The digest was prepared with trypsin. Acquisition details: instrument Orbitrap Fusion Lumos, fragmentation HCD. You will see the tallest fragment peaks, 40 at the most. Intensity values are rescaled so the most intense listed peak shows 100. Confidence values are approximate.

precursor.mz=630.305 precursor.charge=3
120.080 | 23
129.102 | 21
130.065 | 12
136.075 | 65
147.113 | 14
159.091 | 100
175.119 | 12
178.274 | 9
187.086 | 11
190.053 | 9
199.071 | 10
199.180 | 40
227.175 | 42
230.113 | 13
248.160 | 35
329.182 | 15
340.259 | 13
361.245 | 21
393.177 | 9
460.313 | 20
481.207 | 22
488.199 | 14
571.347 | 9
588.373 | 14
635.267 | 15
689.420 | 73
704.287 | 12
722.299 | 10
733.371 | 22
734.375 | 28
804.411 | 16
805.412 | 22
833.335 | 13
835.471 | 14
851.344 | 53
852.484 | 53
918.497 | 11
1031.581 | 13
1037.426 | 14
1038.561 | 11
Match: KEDDFSEWYTQVITK, near certain
Chemical formula: C86H125N19O29
Intensity explained: 67%
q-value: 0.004
Neutral mass: 1887.893 Da
Peptide ends: one end was not made by the enzyme
Residues whose order the peaks leave open: K1-D4
Fragment matches:
120.080 | 23 immonium F
129.102 | 21 y1-H2O+
130.065 | 12 n/a
136.075 | 65 immonium Y
147.113 | 14 y1+
159.091 | 100 immonium W
175.119 | 12 n/a
178.274 | 9 n/a
187.086 | 11 n/a
190.053 | 9 n/a
199.071 | 10 n/a
199.180 | 40 n/a
227.175 | 42 n/a
230.113 | 13 TQ internal
248.160 | 35 y2+
329.182 | 15 TQV internal
340.259 | 13 n/a
361.245 | 21 y3+
393.177 | 9 YTQ internal
460.313 | 20 y4+
481.207 | 22 n/a
488.199 | 14 b4+
571.347 | 9 y5-NH3+
588.373 | 14 y5+
635.267 | 15 b5+
689.420 | 73 y6+
704.287 | 12 b6-H2O+
722.299 | 10 b6+
733.371 | 22 n/a
734.375 | 28 n/a
804.411 | 16 n/a
805.412 | 22 n/a
833.335 | 13 b7-H2O+
835.471 | 14 n/a
851.344 | 53 b7+
852.484 | 53 y7+
918.497 | 11 n/a
1031.581 | 13 n/a
1037.426 | 14 b8+
1038.561 | 11 y8+